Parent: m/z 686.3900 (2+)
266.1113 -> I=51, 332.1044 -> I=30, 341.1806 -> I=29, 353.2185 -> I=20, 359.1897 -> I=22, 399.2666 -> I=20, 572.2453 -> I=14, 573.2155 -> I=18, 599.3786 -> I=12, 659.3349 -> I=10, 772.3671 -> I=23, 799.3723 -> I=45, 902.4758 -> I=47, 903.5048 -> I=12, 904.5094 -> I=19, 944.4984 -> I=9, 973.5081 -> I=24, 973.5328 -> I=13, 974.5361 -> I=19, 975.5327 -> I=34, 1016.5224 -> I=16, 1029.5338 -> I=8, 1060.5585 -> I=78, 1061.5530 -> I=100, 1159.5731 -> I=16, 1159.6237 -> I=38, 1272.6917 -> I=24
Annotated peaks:
- y5, 599.3786
- y8 +TSD, 902.4758
- y9 +A, 973.5081
- y10 +S, 1060.5585
- y11 +V, 1159.6237
- y12 +L, 1272.6917
- b4, 399.2666
- y10 iso1, 1061.5530
Rank 1: VLVSATSDIEIPK (confidence 99%)
Molecular formula: C61H106N14O21
Precursor mass error: -0.2 ppm
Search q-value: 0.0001

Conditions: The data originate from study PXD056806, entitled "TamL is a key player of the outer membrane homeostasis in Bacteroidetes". Sample origin: Flavobacterium johnsoniae. Proteolysis: trypsin. Source instrument: timsTOF Pro.